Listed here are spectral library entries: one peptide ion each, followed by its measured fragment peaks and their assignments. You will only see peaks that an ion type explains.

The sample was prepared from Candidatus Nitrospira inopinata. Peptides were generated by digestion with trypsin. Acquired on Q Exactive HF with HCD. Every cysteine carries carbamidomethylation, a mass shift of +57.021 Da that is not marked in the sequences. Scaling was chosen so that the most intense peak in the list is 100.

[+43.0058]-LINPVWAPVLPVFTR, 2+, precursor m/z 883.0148
129.103   12 "a1",
157.098   20 "b1",
159.092   7 "imm(W)",
169.134   15 "PV-CO internal",
175.119   4 "y1",
197.129   15 "PV internal",
212.103   7 "NP internal",
228.135   14 "IN internal",
242.188   3 "a2",
270.181   16 "b2",
310.213   5 "PVL internal",
311.172   16 "NPV internal",
325.188   3 "INP internal",
344.198   2 "PVF internal",
383.209   13 "PVW internal",
384.226   20 "b3",
424.256   4 "INPV internal",
454.245   16 "PVWA internal",
464.786   5 "y8^2+",
481.277   14 "b4",
497.251   2 "NPVW internal",
563.321   4 "b5-NH3",
580.348   9 "b5",
602.331   4 "y5-NH3",
619.357   18 "y5",
732.440   5 "y6",
749.398   2 "b6-NH3",
766.426   4 "b6",
831.514   2 "y7",
837.464   4 "b7",
928.563   100 "y8",
981.590   2 "y9-H2O",
999.600   54 "y9",
1185.680   47 "y10",
1284.746   7 "y11",
1381.802   29 "y12",
1495.851   3 "y13"
Reliability: 85%

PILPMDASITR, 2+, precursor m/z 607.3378
86.097   32 "imm(L/I)",
104.053   3 "imm(M)",
173.129   3 "SI-CO internal",
175.119   13 "y1",
183.150   78 "a2",
187.144   3 "IT-CO internal",
201.106   3 "PM-CO internal",
201.123   2 "SI internal",
211.144   92 "b2",
215.139   4 "IT internal",
229.101   2 "PM internal",
276.167   2 "y2",
324.229   13 "b3",
344.128   3 "PMD internal",
415.164   2 "PMDA internal",
445.724   20 "y8^2+",
502.266   4 "y9^2+",
547.321   19 "y5",
662.347   9 "y6",
793.388   9 "y7",
872.433   2 "y8-H2O",
873.419   2 "y8-NH3",
890.441   100 "y8",
1003.525   27 "y9",
1116.612   4 "y10"
Reliability: 99%